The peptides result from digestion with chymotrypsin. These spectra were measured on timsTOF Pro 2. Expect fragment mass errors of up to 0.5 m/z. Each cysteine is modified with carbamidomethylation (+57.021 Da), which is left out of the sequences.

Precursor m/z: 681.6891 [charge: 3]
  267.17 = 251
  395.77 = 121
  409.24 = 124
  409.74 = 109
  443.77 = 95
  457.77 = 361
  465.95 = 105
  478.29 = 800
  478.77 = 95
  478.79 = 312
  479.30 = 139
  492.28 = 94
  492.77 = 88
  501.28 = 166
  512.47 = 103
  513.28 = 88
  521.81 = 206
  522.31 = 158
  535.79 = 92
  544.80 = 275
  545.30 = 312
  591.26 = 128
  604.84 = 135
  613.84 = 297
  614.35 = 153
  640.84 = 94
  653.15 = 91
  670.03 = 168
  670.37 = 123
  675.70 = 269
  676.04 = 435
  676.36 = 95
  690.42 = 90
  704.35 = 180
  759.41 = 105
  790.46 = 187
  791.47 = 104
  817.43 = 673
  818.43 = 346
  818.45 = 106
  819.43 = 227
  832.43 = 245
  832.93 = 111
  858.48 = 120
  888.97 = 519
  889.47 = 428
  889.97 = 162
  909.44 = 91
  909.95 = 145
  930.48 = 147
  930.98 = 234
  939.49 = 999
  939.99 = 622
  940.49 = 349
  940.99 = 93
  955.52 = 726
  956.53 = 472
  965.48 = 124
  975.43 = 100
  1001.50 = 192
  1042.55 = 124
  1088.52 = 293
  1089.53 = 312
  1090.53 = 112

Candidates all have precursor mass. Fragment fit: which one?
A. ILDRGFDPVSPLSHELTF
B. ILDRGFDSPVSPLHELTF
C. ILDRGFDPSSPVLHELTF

C, which is ILDRGFDPSSPVLHELTF. b and y ions matched in the spectrum: 10 for A, 14 for B and 20 for C.

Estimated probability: 99%
Peak annotations: {"267.17": "y(2)", "759.41": "y(6)", "858.48": "y(7)", "955.52": "y(8)", "478.29": "y(8)++", "1042.55": "y(9)", "521.81": "y(9)++", "613.84": "y(11)++", "909.44": "y(16)++", "965.48": "y(17)++", "817.43": "b(7)", "409.24": "b(7)++", "457.77": "b(8)++", "1001.50": "b(9)", "501.28": "b(9)++", "1088.52": "b(10)", "544.80": "b(10)++", "832.43": "b(15)++", "888.97": "b(16)++", "939.49": "b(17)++", "535.79": "b(10)-H2O++", "690.42": "b(13)-H2O++", "930.48": "b(17)-H2O++", "492.28": "b(9)-H2O++ or y(4)-NH3", "676.04": "p-H2O+++", "818.43": "b(7) isotope", "956.53": "y(8) isotope"}